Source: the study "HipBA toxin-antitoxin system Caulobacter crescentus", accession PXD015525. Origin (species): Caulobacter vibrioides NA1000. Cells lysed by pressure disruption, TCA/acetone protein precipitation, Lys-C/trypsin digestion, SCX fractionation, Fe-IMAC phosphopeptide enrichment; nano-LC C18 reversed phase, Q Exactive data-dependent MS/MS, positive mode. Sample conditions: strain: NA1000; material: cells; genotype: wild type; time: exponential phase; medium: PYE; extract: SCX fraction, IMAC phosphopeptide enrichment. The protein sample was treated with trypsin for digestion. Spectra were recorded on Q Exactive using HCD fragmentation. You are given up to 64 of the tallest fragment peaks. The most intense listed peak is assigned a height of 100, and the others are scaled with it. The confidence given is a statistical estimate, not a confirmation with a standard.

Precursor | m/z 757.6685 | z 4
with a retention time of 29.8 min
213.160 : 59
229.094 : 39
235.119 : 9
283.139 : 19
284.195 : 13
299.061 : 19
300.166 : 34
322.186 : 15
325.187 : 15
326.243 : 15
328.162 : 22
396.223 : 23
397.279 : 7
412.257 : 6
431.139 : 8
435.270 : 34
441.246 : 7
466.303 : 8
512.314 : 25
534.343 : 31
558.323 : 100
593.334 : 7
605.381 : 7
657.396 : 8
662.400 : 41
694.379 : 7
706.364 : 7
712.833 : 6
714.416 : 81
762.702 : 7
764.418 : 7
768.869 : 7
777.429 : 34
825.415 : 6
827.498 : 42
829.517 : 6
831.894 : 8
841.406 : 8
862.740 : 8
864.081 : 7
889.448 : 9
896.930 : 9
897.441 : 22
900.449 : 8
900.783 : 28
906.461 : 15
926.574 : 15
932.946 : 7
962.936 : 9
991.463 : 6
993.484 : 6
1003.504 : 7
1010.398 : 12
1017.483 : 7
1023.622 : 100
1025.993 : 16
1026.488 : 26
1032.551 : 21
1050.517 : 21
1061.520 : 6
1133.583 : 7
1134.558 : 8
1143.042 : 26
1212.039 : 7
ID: VIIAGAGGAAHLPGMAASMTNLPVLGVPVQSK
Conf.: probable
PTMs: none
Mass error: +1.3 ppm
Intensity explained: 42%
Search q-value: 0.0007
Protein match: N5-carboxyaminoimidazole ribonucleotide mutase (purE, A0A0H3CC72)
Position in protein: 63-94
Explained peaks: [(558.32, "y5"), (1023.62, "y10"), (714.42, "y7"), (213.16, "b2"), (827.50, "y8"), (512.31, "y10²⁺"), (326.24, "b3"), (926.57, "y9"), (325.19, "int(NLP)"), (889.45, "b20²⁺"), (657.40, "y6"), (466.30, "int(PVLGV)"), (397.28, "b4"), (764.42, "b18-H2O²⁺"), (694.38, "b16²⁺"), (593.33, "b14²⁺")]
Likely also present: GGNVLGLMPHPDRAFDADLGSEDGAVLFR (4+), giving b3 229.09, y2 322.19, b4 328.16, y3 435.27, b5 441.25, y4 534.34, y5 605.38, y6 662.40, y7 777.43, y8 906.46, y10 1050.52